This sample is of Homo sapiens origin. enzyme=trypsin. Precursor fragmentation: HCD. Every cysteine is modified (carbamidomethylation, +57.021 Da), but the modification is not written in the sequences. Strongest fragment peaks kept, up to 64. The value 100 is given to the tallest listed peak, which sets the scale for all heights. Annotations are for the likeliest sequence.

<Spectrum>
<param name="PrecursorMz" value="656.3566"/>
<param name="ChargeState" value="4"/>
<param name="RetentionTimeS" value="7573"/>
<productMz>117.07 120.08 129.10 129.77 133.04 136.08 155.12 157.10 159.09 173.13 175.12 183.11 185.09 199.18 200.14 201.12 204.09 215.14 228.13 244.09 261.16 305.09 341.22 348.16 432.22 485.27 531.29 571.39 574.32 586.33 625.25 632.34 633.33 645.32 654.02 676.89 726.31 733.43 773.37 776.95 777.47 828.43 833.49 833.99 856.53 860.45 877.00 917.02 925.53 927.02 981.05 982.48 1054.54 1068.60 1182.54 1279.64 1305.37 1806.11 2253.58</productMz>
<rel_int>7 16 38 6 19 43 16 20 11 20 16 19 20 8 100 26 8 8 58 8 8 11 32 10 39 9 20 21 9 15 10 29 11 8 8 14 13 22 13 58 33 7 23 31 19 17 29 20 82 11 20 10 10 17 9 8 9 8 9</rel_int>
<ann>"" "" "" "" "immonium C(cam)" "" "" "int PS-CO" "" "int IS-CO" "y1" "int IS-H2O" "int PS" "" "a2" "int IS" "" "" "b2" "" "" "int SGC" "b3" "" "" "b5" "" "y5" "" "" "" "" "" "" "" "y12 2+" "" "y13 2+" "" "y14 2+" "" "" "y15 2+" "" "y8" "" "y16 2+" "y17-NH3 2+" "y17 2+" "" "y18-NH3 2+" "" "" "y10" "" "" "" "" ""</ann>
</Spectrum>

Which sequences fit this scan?
NLISGCQPSLSLQRPDLGDLLLGR
How sure: 99%
Other possibilities: none close